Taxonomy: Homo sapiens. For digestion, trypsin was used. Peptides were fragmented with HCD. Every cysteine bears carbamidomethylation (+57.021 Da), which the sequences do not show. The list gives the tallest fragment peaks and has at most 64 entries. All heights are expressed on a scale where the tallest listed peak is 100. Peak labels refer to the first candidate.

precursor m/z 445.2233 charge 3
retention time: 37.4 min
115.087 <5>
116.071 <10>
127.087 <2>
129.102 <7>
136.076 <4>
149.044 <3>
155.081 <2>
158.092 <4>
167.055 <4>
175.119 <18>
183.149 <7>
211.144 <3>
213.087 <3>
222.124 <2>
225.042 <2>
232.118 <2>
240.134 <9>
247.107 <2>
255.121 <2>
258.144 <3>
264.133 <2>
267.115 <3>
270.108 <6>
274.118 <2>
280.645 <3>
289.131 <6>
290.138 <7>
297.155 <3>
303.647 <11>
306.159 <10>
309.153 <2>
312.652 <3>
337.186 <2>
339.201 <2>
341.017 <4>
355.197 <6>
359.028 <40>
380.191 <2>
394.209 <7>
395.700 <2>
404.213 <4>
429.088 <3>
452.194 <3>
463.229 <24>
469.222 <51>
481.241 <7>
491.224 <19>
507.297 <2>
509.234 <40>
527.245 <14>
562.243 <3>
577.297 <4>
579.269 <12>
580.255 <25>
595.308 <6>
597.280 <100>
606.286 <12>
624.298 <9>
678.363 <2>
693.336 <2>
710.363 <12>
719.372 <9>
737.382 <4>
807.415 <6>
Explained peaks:
y4: 597.280
y3: 469.222
b5-H2O: 509.234
y4-NH3: 580.255
y1: 175.119
b5: 527.245
b6-H2O: 606.286
y4-H2O: 579.269
y5: 710.363
b6-H2O++: 303.647
y2: 306.159
b7-H2O: 719.372
b2-H2O: 240.134
b6: 624.298
b4-H2O: 394.209
internal PL-CO: 183.149
internal GPD: 270.108
y6: 807.415
y2-NH3: 289.131
imm. Y: 136.076
b7: 737.382
y6++: 404.213
y1-NH3: 158.092
b6++: 312.652
internal PL: 211.144
b2: 258.144
internal PD: 213.087
y3-NH3: 452.194
b3-H2O: 297.155
y6-NH3++: 395.700
b5-H2O++: 255.121
internal PLQ: 339.201
internal GP: 155.081
internal GP-CO: 127.087
y5-NH3: 693.336
Rank 1: EKGPDPLQYMR [99%]
PTMs: none
Molecular formula: C58H92N16O18S
Error: -1.2 ppm
Backbone bonds with an ion: 7 of 10
Taxon: Homo sapiens
Residues whose order the peaks leave open: E1-K2, G3-D5